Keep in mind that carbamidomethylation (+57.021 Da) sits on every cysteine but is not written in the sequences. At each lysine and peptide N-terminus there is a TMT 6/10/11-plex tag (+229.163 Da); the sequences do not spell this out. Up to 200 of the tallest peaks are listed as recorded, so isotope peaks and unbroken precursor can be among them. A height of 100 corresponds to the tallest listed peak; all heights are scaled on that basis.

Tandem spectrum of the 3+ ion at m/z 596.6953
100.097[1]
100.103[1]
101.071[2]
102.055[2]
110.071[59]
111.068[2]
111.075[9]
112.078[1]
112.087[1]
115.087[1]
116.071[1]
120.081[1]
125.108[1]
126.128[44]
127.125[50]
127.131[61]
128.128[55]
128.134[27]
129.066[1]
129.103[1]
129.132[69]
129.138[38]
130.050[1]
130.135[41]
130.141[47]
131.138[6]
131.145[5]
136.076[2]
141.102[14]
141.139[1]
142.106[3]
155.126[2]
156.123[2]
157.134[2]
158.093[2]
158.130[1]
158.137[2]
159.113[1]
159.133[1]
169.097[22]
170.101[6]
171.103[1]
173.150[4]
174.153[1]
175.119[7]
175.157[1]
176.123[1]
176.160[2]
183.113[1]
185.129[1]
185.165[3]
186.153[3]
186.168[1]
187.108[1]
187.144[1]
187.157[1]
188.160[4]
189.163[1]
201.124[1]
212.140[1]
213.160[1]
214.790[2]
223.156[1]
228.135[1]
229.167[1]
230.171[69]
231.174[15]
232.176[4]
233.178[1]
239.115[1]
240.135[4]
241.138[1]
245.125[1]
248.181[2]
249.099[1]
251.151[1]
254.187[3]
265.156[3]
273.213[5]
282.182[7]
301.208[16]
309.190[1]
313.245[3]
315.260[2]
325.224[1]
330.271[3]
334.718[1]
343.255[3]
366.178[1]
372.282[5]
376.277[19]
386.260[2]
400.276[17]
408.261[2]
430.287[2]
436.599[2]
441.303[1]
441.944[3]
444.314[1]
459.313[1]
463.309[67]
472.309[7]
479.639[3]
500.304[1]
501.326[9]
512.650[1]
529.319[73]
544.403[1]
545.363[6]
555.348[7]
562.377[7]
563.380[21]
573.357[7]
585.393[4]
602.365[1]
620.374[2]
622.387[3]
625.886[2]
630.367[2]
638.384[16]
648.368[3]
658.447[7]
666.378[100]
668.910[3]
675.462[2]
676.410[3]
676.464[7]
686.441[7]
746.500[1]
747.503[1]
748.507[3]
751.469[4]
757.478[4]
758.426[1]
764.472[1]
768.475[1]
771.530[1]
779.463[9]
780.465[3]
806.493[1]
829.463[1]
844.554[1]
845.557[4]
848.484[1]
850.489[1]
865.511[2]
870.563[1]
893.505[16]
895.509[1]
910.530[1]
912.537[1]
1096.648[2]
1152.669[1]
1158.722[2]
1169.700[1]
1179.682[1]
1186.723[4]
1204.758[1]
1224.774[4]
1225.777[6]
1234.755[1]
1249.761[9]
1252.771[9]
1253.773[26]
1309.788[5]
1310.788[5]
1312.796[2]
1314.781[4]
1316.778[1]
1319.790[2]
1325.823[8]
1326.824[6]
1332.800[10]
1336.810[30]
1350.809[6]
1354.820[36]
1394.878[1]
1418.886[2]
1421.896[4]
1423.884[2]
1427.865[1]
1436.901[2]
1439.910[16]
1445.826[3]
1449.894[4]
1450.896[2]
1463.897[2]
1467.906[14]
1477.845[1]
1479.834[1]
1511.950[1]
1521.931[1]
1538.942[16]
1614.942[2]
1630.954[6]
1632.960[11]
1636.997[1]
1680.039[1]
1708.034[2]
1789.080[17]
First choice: LSAEQAKQLVSR (probable, 90%)
Formula: C72[13C]8H140N20[15N]2O23
Precursor mass error: -1.7 ppm
Share of listed intensity explained: 38%
Protein match: Cell cycle and apoptosis regulator protein 2 (CCAR2, Q8N163)
Location: 736-747
Taxon: Homo sapiens
Order not shown by the fragments: V10-S11
Peak labels: 230.17 is intact tag | 129.13 is tag reporter | 127.13 is tag reporter | 128.13 is tag reporter | 127.13 is tag reporter | 130.14 is tag reporter | 126.13 is tag reporter | 130.14 is tag reporter | 129.14 is tag reporter | 128.13 is tag reporter | 231.17 is intact tag M+1 | 501.33 is b3 | 175.12 is y1 | 131.14 is tag reporter | 131.15 is tag reporter | 232.18 is intact tag M+2 | 1186.72 is b7 | 1314.78 is b8 | 343.26 is b1 | 1445.83 is y11 | 630.37 is b4 | 315.26 is a1 | 102.06 is Imm-E | 430.29 is b2 | 158.09 is y1-17 | 101.07 is Imm-Q | 1158.72 is y8 | 602.37 is y5 | 1427.87 is b9 | 112.09 is Imm-R-17 | 245.13 is y2-17 | 1169.70 is b7-17 | 758.43 is b5 | 233.18 is intact tag M+3 | 829.46 is b6 | 176.12 is y1 M+1

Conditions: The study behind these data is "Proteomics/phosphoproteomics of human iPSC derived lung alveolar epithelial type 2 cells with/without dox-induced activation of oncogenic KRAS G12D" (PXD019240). Taxonomy: Homo sapiens. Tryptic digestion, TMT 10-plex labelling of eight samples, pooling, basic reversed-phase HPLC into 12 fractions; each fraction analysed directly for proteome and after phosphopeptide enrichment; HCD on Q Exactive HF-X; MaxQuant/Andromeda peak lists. Enzyme used for proteolysis: trypsin. Instrument of acquisition: Q Exactive HF-X. The software merged each recognised isotope cluster into one peak at charge 1.